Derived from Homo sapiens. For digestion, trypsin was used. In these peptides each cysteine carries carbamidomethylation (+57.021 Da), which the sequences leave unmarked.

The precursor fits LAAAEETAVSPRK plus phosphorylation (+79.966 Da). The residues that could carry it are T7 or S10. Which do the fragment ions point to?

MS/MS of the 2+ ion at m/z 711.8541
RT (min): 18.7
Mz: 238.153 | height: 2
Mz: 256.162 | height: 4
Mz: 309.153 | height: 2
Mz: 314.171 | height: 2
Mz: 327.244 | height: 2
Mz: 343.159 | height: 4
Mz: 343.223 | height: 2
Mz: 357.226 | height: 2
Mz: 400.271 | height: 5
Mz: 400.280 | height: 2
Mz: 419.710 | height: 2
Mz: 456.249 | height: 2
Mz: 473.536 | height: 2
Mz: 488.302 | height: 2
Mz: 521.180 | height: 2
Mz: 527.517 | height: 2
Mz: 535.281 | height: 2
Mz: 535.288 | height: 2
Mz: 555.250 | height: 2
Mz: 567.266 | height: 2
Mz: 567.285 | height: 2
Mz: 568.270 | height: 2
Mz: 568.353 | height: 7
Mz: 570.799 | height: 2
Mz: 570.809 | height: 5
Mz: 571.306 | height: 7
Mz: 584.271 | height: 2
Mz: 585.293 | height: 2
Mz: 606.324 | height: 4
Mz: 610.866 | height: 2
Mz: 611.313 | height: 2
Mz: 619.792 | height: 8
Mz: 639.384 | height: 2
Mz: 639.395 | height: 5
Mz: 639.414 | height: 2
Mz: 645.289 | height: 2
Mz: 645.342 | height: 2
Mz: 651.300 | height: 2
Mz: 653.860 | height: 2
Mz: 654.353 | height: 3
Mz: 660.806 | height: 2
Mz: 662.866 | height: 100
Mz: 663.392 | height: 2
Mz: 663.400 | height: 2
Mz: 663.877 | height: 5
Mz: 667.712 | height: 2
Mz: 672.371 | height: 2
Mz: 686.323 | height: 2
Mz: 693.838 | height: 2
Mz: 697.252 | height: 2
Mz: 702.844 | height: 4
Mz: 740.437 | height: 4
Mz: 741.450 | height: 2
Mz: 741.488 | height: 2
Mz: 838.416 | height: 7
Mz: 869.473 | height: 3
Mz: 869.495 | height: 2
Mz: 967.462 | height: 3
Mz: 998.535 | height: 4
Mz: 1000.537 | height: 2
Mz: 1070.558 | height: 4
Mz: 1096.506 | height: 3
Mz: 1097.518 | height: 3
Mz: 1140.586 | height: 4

So it is S10: LAAAEETAVS(ph)PRK. The observation of y(4) at 567.266 and b(7) at 686.323 is consistent with S10 and inconsistent with T7.

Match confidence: secure
Peak annotations:
- b(3)-18, 238.153
- b(3), 256.162
- internal-AAAE, 343.159
- y(3), 400.271
- y(7)^2+, 419.710
- b(5), 456.249
- y(10)-98^2+, 535.288
- y(4), 567.266
- b(6)-18, 567.285
- y(5)-98, 568.353
- y(11)-98^2+, 570.809
- y(10)^2+, 584.271
- b(6), 585.293
- y(12)-98^2+, 606.324
- y(11)^2+, 619.792
- y(6)-98, 639.395
- prec-98^2+, 662.866
- b(7), 686.323
- prec-18^2+, 702.844
- y(7)-98, 740.437
- y(7), 838.416
- y(8)-98, 869.473
- y(8), 967.462
- y(9)-98, 998.535
- y(9), 1096.506
- y(9) isotope, 1097.518
- y(11)-98, 1140.586